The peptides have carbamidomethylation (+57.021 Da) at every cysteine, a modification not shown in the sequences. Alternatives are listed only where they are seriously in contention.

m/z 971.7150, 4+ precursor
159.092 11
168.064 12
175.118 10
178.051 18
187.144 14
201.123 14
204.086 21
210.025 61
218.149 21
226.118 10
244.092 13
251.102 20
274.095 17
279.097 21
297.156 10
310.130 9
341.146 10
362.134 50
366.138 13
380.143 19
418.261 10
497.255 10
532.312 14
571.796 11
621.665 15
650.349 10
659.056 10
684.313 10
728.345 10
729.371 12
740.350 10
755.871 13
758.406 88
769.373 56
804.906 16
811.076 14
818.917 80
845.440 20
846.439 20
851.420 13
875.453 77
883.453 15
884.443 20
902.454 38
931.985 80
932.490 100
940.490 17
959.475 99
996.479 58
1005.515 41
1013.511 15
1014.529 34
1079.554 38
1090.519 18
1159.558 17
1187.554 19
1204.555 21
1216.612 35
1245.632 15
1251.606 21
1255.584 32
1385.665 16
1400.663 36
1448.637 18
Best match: LRNEMLFMEVHHVLIFFTDGAYNM[Oxidation]GGSPENTVAK
ID confidence: 85%
Alternative assignments: n/a
PTMs: oxidation on M24 | Chemical formula: C173H263N45O51S3 | Calculated monoisotopic mass: 3882.8532 Da | Cleavages seen: 13 of 33 | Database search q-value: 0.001 | Residues the ladder does not order: L1-H11, F17-M24, P28-E29, T31-V32, A33-K34
Marked peaks:
- y2 +AK, 218.149
- y4 +TV, 418.261
- y5 +N, 532.312
- y7 +PE, 758.406
- y8 +S, 845.440
- y9 +G, 902.454
- y10 +G, 959.475
- b11, 1400.663
- b12 2+ +H, 769.373
- b13 2+ +V, 818.917
- b14 2+ +L, 875.453
- b15 2+ +I, 931.985
- b15 3+, 621.665
- b16 2+ +F, 1005.515
- y2-NH3, 201.123
- y9-H2O, 884.443
- b10-H2O, 1245.632
- int NE, 244.092
- int PEN, 341.146
- y8 isotope, 846.439
- b15 2+ isotope, 932.490

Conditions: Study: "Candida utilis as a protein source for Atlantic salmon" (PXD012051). Biological source: Salmo salar. Experimental condition: material: blood plasma. Digest: trypsin. The spectra were recorded on Q Exactive.